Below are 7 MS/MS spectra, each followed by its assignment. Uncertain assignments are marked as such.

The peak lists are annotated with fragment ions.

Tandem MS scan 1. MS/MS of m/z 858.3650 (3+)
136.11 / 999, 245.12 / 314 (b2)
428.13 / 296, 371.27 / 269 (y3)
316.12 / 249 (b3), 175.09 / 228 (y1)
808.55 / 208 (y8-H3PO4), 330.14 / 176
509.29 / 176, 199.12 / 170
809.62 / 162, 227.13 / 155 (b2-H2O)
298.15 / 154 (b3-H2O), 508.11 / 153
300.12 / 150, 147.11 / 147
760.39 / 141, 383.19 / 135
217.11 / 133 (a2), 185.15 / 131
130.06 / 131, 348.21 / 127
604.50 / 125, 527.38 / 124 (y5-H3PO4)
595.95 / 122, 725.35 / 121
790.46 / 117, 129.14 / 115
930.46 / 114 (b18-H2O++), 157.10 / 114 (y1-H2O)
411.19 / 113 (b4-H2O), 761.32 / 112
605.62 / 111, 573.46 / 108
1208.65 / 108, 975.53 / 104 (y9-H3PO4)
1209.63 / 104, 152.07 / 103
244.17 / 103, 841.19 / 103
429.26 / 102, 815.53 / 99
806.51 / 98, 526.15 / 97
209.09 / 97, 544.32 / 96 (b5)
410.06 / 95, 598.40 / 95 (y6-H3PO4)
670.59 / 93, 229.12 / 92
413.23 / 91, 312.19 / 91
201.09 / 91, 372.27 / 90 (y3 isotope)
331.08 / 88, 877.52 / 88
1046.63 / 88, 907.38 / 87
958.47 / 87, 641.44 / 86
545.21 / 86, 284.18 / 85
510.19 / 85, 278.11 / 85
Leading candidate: EDALDDSVSSSSVHAS(+79.97)PLASS(+79.97)PVR
ID confidence: 80%
Could also be: EDALDDSVSSSSVHAS(+79.97)PLAS(+79.97)SPVR 20%
Same sequence; the site is what is uncertain.

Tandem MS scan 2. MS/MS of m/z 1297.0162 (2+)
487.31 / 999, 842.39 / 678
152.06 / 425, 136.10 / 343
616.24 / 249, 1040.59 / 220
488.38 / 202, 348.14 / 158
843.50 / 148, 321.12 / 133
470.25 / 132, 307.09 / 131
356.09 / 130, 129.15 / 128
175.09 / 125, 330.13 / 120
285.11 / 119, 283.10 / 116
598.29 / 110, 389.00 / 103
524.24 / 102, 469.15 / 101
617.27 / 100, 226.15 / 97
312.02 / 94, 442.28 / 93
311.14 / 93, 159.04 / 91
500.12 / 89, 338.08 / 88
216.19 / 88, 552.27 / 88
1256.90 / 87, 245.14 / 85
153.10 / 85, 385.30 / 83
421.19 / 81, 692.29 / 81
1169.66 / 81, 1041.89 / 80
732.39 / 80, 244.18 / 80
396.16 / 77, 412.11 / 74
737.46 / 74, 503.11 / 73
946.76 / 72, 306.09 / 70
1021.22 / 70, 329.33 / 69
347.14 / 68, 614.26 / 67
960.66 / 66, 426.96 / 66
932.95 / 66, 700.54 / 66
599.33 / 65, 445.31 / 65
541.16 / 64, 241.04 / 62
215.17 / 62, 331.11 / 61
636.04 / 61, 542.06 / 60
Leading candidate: unassigned

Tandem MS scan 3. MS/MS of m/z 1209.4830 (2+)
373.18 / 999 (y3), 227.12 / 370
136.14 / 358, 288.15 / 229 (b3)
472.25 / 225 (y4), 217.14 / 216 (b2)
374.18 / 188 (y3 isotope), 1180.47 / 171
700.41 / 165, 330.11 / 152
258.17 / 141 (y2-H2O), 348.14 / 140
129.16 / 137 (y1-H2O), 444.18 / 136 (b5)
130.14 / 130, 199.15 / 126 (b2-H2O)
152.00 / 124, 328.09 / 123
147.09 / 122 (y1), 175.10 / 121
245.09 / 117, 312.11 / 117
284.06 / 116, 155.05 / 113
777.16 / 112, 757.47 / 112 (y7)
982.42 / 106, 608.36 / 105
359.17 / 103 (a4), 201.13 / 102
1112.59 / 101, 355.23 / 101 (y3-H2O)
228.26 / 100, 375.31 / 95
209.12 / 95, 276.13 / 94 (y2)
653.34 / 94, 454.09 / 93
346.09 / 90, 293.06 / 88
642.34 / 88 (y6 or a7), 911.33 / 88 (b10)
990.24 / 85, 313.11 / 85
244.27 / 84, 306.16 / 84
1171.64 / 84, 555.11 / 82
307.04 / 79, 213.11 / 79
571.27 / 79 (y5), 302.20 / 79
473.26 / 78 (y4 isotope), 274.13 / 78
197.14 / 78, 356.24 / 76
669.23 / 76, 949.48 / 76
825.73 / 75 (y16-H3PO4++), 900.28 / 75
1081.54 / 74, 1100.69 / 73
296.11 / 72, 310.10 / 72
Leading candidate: SEAVGPEPGSS(+79.97)GEETS(+79.97)DAVVPEK
ID confidence: 30%
Could also be: SEAVGPEPGSSGEET(+79.97)S(+79.97)DAVVPEK 25%; SEAVGPEPGSS(+79.97)GEET(+79.97)SDAVVPEK 15%; SEAVGPEPGS(+79.97)SGEETS(+79.97)DAVVPEK 15%
Same sequence; the site is what is uncertain.

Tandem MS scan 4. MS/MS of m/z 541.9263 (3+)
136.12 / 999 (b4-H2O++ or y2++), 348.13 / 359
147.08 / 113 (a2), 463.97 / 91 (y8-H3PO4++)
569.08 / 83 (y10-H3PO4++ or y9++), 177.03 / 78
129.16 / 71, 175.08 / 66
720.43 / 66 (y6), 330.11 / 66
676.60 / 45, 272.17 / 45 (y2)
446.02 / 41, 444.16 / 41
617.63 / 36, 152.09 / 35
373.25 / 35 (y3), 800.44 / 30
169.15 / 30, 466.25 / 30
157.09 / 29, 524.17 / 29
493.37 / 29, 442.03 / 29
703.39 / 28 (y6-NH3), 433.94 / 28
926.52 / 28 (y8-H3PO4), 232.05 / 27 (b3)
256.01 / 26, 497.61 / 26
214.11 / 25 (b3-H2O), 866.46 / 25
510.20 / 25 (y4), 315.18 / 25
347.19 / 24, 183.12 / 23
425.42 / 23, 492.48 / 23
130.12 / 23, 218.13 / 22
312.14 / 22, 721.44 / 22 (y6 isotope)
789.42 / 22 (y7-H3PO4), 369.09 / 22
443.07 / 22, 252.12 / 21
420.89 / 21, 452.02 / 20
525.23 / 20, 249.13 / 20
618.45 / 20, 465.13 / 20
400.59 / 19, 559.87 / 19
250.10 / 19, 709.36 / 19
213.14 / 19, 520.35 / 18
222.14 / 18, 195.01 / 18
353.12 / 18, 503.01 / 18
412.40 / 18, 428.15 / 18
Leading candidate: SSGGTPLHS(+79.97)PLHTPR
ID confidence: 98%
Could also be: none found
Error: +0.3 ppm; Residues the ladder does not order: S1-G3, G4-S9, P10-L11, P14-R15

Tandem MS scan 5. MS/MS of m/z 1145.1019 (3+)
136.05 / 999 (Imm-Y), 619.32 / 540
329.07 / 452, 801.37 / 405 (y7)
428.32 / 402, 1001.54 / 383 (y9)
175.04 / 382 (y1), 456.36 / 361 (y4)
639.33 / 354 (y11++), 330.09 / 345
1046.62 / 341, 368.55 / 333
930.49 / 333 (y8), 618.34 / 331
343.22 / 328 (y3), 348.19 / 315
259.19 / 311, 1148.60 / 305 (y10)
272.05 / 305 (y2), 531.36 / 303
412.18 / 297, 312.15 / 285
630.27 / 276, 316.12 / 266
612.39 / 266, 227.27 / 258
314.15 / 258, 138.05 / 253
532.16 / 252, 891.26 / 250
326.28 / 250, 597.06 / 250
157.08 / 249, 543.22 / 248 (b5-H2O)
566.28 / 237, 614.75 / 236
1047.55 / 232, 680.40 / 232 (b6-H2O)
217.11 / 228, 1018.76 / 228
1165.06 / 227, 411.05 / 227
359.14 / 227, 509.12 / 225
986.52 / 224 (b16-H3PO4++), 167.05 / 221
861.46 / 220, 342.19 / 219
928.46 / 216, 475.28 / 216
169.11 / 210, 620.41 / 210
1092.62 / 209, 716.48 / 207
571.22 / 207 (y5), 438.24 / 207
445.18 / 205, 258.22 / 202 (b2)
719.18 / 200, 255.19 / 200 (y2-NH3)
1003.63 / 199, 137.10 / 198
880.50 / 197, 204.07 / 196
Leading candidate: RTDSTHS(+79.97)SNES(+79.97)EYTFS(+79.97)SEFAETEDIAPR
ID confidence: 10%
Could also be: RTDS(+79.97)THS(+79.97)SNESEYTFS(+79.97)SEFAETEDIAPR 10%; RTDST(+79.97)HS(+79.97)SNESEYTFS(+79.97)SEFAETEDIAPR 10%; RTDSTHS(+79.97)S(+79.97)NESEYTFS(+79.97)SEFAETEDIAPR 5%
Same sequence; the site is what is uncertain.

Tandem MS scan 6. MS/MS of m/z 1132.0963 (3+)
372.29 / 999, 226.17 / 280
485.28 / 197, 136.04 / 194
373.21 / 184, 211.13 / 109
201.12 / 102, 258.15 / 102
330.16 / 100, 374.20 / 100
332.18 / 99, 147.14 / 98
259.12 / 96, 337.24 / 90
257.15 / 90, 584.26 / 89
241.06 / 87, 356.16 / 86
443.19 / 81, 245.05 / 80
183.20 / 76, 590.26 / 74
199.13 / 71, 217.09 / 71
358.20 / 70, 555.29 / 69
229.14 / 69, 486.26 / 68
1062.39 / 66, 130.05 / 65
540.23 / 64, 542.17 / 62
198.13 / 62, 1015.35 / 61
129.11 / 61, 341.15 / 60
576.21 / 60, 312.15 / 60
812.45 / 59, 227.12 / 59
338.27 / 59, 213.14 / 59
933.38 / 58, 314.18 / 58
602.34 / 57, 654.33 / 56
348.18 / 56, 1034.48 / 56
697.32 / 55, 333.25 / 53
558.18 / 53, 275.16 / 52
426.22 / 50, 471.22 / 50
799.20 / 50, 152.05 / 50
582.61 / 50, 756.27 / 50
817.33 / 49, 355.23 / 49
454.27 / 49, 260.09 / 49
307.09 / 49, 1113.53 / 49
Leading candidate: no reliable match

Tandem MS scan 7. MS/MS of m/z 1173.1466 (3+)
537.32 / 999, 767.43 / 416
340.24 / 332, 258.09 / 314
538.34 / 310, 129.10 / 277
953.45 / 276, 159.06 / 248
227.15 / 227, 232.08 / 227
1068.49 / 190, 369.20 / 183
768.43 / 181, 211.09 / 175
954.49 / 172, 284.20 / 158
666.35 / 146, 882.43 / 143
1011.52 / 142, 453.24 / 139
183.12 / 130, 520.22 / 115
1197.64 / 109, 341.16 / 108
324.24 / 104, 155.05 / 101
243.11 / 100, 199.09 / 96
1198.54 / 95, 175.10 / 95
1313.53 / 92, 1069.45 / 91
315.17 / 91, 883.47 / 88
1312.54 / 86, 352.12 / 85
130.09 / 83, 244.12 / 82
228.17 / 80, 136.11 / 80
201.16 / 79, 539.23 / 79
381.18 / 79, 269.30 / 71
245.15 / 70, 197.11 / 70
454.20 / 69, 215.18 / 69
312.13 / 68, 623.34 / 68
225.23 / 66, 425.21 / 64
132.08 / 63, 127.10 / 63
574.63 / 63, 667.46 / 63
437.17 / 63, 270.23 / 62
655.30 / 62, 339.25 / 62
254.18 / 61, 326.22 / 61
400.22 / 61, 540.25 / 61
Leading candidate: no confident match

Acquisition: The sample was taken from Mus musculus. The instrument was Orbitrap Fusion Lumos. Low-resolution MS/MS; allow 0.5 m/z on fragment masses.